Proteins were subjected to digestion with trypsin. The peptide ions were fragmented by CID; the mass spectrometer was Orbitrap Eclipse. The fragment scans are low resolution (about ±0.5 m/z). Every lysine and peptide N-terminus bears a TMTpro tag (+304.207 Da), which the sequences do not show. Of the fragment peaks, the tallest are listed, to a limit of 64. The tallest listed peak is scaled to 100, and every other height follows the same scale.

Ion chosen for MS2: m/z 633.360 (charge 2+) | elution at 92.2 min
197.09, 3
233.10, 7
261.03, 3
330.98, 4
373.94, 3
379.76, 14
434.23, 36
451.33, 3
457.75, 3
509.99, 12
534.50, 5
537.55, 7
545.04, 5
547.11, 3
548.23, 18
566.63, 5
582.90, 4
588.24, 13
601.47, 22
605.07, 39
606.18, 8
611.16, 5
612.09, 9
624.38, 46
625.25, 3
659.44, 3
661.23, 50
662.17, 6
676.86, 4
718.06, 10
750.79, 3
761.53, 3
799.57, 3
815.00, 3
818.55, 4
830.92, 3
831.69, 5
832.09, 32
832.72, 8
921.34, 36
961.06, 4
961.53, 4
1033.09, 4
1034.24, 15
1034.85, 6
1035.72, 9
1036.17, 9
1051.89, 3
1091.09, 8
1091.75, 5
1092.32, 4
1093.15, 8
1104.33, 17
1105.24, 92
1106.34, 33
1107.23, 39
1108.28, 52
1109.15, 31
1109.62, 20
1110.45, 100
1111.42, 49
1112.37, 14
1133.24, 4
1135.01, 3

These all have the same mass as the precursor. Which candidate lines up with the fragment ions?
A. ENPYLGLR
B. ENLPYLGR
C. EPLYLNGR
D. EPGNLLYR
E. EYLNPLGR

Choose B, ENLPYLGR. b and y ions with a match: 6 for A, 9 for B, 4 for C, 6 for D and 5 for E.

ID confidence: firm
Peak labels:
  661.23 b3
  624.38 precursor-H2O 2+
  605.07 y5
  921.34 b5
  434.23 b1
  832.09 y7
  548.23 b2
  1034.24 b6
  588.24 y5-NH3
  718.06 y6
  606.18 y5 M+1
  662.17 b3 M+1